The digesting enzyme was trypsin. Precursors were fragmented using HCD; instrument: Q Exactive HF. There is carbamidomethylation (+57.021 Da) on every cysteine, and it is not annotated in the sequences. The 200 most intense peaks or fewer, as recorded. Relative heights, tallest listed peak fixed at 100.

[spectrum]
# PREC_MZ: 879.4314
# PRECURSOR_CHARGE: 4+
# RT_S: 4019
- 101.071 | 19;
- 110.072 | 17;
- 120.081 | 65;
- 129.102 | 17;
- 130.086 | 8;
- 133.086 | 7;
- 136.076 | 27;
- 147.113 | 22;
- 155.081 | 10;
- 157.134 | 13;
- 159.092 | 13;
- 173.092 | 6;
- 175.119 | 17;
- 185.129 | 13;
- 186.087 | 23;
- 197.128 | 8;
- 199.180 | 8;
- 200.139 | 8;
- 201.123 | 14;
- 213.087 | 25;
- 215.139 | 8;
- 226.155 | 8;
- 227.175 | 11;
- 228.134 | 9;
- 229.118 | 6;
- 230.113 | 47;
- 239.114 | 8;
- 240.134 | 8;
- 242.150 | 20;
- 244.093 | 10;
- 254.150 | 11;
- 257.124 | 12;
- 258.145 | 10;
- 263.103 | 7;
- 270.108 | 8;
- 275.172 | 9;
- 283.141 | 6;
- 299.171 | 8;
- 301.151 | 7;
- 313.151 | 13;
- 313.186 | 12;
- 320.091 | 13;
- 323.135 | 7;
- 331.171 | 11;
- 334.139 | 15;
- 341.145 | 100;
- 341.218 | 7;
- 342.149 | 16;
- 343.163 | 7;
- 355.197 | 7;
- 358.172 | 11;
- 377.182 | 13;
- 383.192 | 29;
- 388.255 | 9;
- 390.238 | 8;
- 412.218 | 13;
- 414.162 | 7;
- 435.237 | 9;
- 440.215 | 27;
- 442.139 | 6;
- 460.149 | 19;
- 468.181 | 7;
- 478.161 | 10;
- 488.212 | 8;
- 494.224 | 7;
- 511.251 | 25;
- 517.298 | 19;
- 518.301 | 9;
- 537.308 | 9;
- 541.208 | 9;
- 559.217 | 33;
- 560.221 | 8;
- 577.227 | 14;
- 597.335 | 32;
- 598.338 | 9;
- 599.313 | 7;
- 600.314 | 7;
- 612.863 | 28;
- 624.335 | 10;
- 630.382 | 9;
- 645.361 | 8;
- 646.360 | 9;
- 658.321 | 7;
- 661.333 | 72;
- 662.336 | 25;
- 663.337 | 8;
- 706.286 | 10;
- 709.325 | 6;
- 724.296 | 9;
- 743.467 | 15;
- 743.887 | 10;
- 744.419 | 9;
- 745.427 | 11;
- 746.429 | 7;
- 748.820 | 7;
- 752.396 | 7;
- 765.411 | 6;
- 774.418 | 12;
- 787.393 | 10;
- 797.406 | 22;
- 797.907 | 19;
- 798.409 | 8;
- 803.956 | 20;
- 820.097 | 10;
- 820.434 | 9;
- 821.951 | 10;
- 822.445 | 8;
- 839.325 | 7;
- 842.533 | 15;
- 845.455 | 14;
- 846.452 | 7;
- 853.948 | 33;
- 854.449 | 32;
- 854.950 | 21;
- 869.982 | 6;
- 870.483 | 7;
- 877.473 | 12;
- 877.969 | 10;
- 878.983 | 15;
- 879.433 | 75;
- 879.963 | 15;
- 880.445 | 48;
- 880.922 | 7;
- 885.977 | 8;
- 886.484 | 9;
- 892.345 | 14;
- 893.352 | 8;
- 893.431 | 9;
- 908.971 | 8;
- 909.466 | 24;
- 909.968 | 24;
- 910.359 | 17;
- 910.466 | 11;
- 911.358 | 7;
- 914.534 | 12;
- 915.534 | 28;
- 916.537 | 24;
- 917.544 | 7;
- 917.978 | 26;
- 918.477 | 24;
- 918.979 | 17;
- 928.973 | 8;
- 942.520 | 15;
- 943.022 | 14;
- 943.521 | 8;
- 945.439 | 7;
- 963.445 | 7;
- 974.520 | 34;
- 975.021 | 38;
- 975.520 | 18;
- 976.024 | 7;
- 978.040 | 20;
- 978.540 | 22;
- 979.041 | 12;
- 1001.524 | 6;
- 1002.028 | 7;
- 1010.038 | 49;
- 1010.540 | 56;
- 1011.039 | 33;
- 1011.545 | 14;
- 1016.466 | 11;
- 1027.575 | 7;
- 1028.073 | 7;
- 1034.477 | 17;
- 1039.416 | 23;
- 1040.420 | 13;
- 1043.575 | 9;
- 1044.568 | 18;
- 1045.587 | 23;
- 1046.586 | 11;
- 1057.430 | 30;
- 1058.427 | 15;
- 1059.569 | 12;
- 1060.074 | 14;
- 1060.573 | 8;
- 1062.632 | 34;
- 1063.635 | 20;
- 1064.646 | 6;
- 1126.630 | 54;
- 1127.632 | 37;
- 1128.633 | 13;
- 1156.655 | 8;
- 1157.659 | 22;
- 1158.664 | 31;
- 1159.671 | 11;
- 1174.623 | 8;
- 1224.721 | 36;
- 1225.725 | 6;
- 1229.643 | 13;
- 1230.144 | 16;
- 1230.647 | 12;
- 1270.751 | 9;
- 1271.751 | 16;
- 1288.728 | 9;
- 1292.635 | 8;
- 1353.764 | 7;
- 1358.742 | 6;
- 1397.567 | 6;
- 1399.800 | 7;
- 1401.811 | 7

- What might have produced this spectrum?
  - DGM(ox)GTVFDAFPDQVAIQLNDTHPALAIPELM(ox)R, probability 99%

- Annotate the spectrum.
  - 101.071: imm Q
- 110.072: imm H
- 120.081: imm F
- 175.119: y1
- 240.134: int GTV-H2O
- 258.145: int GTV
- 299.171: y5-CH4SO 2+
- 313.186: int AIQ
- 320.091: b3
- 331.171: y5 2+
- 334.139: int FDA
- 341.145: int PDQ
- 342.149: int PDQ M+1
- 343.163: int DQV
- 414.162: b5-CH4SO
- 435.237: y3
- 440.215: int PDQV
- 460.149: b5-H2O
- 468.181: int NDTH
- 478.161: b5
- 488.212: int FPDQ
- 511.251: int PDQVA
- 559.217: b6-H2O
- 560.221: b6-H2O M+1
- 577.227: b6
- 597.335: y5-CH4SO
- 598.338: y5-CH4SO M+1
- 624.335: int PDQVAI
- 661.333: y5
- 662.336: y5 M+1
- 663.337: y5 M+2
- 706.286: b7-H2O
- 724.296: b7
- 765.411: y14-CH4SO 2+
- 774.418: y6
- 797.406: y14 2+
- 797.907: y14 2+ M+1
- 798.409: y14 2+ M+2
- 820.097: y22 3+
- 820.434: y22 3+ M+1
- 821.951: y15-CH4SO 2+
- 822.445: y15-CH4SO 2+ M+1
- 839.325: b8
- 845.455: y7
- 846.452: y7 M+1
- 853.948: y15 2+
- 854.449: y15 2+ M+1
- 854.950: y15 2+ M+2
- 879.433: precursor 4+
- 885.977: y16-CH4SO 2+
- 886.484: y16-CH4SO 2+ M+1
- 892.345: b9-H2O
- 893.352: b9-H2O M+1
- 908.971: y16-H2O 2+
- 909.466: y16-NH3 2+
- 909.968: y16-NH3 2+ M+1
- 910.359: b9
- 910.466: y16-NH3 2+ M+2
- 911.358: b9 M+1
- 917.978: y16 2+
- 918.477: y16 2+ M+1
- 918.979: y16 2+ M+2
- 942.520: y17-CH4SO 2+
- 943.022: y17-CH4SO 2+ M+1
- 943.521: y17-CH4SO 2+ M+2
- 974.520: y17 2+
- 975.021: y17 2+ M+1
- 975.520: y17 2+ M+2
- 976.024: y17 2+ M+3
- 978.040: y18-CH4SO 2+
- 978.540: y18-CH4SO 2+ M+1
- 979.041: y18-CH4SO 2+ M+2
- 1001.524: y18-NH3 2+
- 1002.028: y18-NH3 2+ M+1
- 1010.038: y18 2+
- 1010.540: y18 2+ M+1
- 1011.039: y18 2+ M+2
- 1011.545: y18 2+ M+3
- 1027.575: y19-CH4SO 2+
- 1028.073: y19-CH4SO 2+ M+1
- 1039.416: b10-H2O
- 1040.420: b10-H2O M+1
- 1057.430: b10
- 1058.427: b10 M+1
- 1059.569: y19 2+
- 1060.074: y19 2+ M+1
- 1060.573: y19 2+ M+2
- 1062.632: y10-CH4SO
- 1063.635: y10-CH4SO M+1
- 1064.646: y10-CH4SO M+2
- 1126.630: y10
- 1127.632: y10 M+1
- 1128.633: y10 M+2
- 1229.643: y22 2+
- 1230.144: y22 2+ M+1
- 1230.647: y22 2+ M+2
- 1397.567: b13

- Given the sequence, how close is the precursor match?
  Referenced to the computed m/z of 879.4300, the error is +1.6 ppm.

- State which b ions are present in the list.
  b3, b5, b6, b7, b8, b9, b10 and b13.